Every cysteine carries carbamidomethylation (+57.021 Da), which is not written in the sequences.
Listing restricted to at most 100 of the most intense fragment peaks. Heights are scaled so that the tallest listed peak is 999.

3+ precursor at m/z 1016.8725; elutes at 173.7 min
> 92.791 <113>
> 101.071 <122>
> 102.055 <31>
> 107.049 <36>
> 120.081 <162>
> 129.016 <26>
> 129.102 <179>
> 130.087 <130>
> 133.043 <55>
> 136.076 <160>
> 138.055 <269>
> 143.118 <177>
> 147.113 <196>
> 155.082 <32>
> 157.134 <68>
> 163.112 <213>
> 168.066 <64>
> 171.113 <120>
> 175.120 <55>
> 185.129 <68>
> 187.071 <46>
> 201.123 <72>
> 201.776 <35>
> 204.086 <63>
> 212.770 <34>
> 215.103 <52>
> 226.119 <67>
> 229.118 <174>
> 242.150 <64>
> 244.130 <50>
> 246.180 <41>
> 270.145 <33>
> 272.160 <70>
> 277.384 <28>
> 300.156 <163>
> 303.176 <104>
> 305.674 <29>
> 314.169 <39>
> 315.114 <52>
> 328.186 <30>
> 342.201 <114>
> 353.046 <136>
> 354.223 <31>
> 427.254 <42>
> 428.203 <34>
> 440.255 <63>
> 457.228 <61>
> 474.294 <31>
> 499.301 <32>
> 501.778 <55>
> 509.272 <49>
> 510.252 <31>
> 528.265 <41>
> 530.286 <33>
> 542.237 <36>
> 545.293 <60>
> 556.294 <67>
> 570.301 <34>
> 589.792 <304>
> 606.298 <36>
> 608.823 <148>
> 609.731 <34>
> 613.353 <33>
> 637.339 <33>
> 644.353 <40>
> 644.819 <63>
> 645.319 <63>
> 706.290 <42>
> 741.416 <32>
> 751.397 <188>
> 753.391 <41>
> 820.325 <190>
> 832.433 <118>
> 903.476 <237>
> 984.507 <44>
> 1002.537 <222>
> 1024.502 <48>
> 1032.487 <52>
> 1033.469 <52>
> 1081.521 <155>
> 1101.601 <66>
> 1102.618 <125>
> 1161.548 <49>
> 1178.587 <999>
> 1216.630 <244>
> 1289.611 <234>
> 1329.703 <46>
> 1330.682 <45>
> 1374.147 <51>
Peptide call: DKTISSSLAVVDLIDAIQPGCINYDLVK isolated at M+1
Certainty: very likely, 90%
Molecular formula: C134H223N33O45S; Calculated monoisotopic mass: 3046.5897 Da; Matched intensity: 69%; Bonds covered: 15 of 27; Protein: Plastin-3 (PLS3, P13797); Position in protein: 546-573; Protein's organism: Homo sapiens; Measured neutral mass: 3047.596 Da (M+1 peak); Stretches of unproven order: D1-K2, T3-S5, S6-L8, I14-Q18, C21-I22, N23-Y24, D25-L26
Peak identities: 1178.587 is y10, 589.792 is y10^2+, 1216.630 is b12, 903.476 is b9, 1289.611 is y11-17, 1002.537 is b10, 147.113 is y1, 751.397 is y6, 129.102 is y1-18, 143.118 is AV-28 internal, 229.118 is DL internal, 300.156 is IDA internal, 136.076 is immonium Y, 1081.521 is y9, 608.823 is b12^2+, 130.087 is y1-17, 101.071 is immonium Q, 171.113 is AV internal, 832.433 is b8, 342.201 is DLI internal, 201.123 is IS internal, 272.160 is SLA internal, 157.134 is LA-28 internal, 185.129 is LA internal, 226.119 is b2-18, 1101.601 is b11, 242.150 is IQ internal, 440.255 is b4-18, 644.819 is y11-18^2+, 645.319 is y11-17^2+, 457.228 is DLID internal, 545.293 is b5, 501.778 is b10^2+, 133.043 is immonium C(cam), 215.103 is VD internal, 244.130 is b2, 1161.548 is y10-17, 1024.502 is y8, 1329.703 is b13, 187.071 is DA internal, 427.254 is VVDL internal, 528.265 is b5-17, 246.180 is y2, 314.169 is VVD internal, 542.237 is PGCIN internal, 155.082 is PG internal, 474.294 is y4, 328.186 is VDL internal

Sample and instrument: Species sampled: Homo sapiens. The digesting enzyme was trypsin. The data were collected using HCD fragmentation.